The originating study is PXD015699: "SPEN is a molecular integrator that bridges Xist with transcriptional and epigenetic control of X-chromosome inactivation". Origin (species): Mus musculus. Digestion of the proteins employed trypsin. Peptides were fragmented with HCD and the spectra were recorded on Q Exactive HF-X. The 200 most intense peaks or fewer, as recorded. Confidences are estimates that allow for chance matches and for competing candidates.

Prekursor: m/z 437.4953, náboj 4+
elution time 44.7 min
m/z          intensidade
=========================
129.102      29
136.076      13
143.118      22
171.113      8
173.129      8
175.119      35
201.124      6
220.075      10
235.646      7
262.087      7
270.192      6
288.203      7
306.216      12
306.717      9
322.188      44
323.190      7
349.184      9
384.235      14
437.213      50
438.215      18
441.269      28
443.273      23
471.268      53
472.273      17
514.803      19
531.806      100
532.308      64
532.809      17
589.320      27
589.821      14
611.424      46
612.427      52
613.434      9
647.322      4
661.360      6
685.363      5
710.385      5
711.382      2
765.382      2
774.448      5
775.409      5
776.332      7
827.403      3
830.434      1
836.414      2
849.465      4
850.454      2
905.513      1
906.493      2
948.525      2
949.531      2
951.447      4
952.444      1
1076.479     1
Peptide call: RLNSVDPVRFTISSR 99%
Mods: none
Chemical formula: C75H127N25O23
Monoisotopic mass: 1745.9537 Da
Cleavages seen: 8 of 14
Protein match: tRNA pseudouridine synthase-like 1 (Pusl1, A2ADA5)
Residues: 50-64
Protein's organism: Mus musculus
Order taken from the database: R1-L2, P7-R9, F10-I12
Fragment matches:
* 531.806 = y(9)++
* 532.308 = y(9)++ isotope
* 471.268 = b(4)
* 175.119 = y(1)
* 589.320 = y(10)++
* 443.273 = a(4)
* 532.809 = y(9)++ 2nd isotope
* 472.273 = b(4) isotope
* 589.821 = y(10)++ isotope
* 384.235 = b(3)
* 349.184 = y(3)
* 173.129 = int IS-CO
* 201.124 = int IS
* 270.192 = b(2)
* 685.363 = b(6)
* 710.385 = y(6)
* 849.465 = y(7)-NH3
* 765.382 = b(7)-NH3
* 711.382 = y(6) isotope
* 948.525 = y(8)-NH3
* 949.531 = y(8)-NH3 isotope